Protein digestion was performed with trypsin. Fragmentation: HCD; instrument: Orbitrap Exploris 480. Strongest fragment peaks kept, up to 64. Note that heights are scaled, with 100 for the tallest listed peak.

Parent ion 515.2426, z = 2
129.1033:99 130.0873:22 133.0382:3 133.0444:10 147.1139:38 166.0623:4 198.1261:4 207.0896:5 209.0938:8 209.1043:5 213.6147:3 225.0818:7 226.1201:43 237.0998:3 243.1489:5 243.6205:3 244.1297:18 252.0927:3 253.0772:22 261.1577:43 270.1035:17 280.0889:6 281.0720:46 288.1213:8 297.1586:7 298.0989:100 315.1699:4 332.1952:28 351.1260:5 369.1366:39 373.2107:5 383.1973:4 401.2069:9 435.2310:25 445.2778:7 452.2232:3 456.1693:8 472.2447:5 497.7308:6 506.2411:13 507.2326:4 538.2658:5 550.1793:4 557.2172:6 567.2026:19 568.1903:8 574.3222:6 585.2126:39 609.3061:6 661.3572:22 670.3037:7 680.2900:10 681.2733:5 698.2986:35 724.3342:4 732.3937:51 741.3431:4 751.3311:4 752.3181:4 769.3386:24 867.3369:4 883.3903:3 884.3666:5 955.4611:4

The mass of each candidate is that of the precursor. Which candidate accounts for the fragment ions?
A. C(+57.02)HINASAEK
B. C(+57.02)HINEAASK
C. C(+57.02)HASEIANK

C

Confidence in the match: very high
Fragment ions:
129.10	y1-H2O
130.09	y1-NH3
133.04	a1
147.11	y1
209.10	internal HA
243.15	y2-H2O
244.13	y2-NH3
261.16	y2
270.10	a2
280.09	b2-H2O
288.12	internal ASE
298.10	b2
315.17	y3-NH3
332.20	y3
351.13	b3-H2O
369.14	b3
401.21	internal ASEI
435.23	y8++
445.28	y4
456.17	b4
506.24	precursor-H2O++
557.22	a5
567.20	b5-H2O
574.32	y5
585.21	b5
661.36	y6
670.30	a6
680.29	b6-H2O
698.30	b6
732.39	y7
741.34	a7
751.33	b7-H2O
769.34	b7